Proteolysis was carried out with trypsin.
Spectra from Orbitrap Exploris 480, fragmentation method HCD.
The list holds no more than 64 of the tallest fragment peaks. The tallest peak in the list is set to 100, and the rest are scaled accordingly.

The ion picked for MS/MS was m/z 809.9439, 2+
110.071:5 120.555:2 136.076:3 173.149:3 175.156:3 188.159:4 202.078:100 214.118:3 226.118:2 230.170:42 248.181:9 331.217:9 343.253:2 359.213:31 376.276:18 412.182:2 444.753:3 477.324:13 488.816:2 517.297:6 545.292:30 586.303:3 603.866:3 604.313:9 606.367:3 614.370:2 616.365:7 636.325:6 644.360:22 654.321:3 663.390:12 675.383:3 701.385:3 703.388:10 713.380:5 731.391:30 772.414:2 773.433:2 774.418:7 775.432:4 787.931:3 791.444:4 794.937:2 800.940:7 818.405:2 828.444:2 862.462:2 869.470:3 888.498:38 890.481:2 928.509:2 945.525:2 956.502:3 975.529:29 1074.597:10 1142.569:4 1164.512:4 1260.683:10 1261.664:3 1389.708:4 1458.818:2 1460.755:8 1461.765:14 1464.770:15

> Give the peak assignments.
whole tag 230.170, y6 888.498, b1 359.213, b2 545.292, b4 731.391, y7 975.529, b3 644.360, y1 376.276, y2 477.324, y4 663.390, y9 1260.683, y8 1074.597, a1 331.217, y5-NH3 774.418, prec-H2O++ 800.940, a3 616.365, a2 517.297, b4-H2O 713.380, b8 1142.569, y5 791.444, y6++ 444.753, b6 956.502, y3 606.367, a6 928.509, int(PQGE) 412.182, b5 828.444, y5-H2O 773.433, int(PQ) 226.118

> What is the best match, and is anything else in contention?
[TMT6plex]-EWVSPQGETK[TMT6plex]
Confidence: 99%
Could also be: nothing close

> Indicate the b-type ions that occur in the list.
b1, b2, b3, b4, b5, b6 and b8.